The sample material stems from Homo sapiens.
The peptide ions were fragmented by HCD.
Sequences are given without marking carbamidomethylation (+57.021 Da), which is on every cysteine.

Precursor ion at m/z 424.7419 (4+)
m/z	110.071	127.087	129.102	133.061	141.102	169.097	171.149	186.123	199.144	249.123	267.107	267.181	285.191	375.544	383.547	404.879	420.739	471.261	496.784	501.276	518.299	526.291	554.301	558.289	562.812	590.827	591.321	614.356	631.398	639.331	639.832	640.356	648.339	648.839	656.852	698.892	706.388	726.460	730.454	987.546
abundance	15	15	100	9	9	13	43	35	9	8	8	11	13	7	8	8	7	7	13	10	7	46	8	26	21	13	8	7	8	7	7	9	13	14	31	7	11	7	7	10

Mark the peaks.
y1 = 133.061, y4 = 518.299, y5 = 631.398, y6 = 730.454, y8 = 987.546, y9++ = 562.812, y9+++ = 375.544, y11++ = 656.852, y12++ = 706.388, y12+++ = 471.261, b2 = 186.123, b3 = 285.191, y4-NH3 = 501.276, y5-NH3 = 614.356, y9-NH3++ = 554.301, y11-NH3++ = 648.339, b2-NH3 = 169.097, b3-H2O = 267.181, immonium H = 110.071, y11-NH3++ 13C = 648.839

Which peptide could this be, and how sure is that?
GKVVSTHEQVLRTKN (99%)